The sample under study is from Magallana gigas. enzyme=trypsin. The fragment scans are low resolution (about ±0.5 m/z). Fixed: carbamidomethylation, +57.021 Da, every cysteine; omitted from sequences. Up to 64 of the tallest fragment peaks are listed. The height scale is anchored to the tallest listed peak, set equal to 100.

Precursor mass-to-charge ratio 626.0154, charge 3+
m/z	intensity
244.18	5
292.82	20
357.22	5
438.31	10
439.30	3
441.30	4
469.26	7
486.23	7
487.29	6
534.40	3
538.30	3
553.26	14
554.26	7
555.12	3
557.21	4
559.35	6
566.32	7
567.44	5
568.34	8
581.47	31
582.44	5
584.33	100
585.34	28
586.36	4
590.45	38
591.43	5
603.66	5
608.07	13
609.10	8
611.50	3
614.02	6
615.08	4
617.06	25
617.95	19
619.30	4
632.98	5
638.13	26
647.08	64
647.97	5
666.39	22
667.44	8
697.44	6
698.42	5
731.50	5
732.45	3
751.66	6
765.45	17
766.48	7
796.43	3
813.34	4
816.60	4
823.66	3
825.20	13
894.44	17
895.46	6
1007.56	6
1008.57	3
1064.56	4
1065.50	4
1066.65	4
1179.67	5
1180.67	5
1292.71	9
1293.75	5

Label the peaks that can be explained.
244.18 → y5²⁺
292.82 → y6²⁺
357.22 → b3-H2O
469.26 → y5-H2O
538.30 → b4
566.32 → y6-H2O
581.47 → b10-H2O²⁺
584.33 → y6
585.34 → y6 isotope
590.45 → b10²⁺
638.13 → b11-H2O²⁺
647.08 → b11²⁺
697.44 → y7
751.66 → y14²⁺
825.20 → y15²⁺
894.44 → b7
895.46 → b7 isotope
1179.67 → b10
1180.67 → b10 isotope
1292.71 → b11
1293.75 → b11 isotope

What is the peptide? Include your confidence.
NLFYDKLATLLPGGTPR
P(correct): 99%

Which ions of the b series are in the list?
b4, b7, b10 and b11.

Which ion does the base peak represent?
Ion: y6. m/z: 584.33. Corresponds to the last 6 residues (PGGTPR), charge 1+.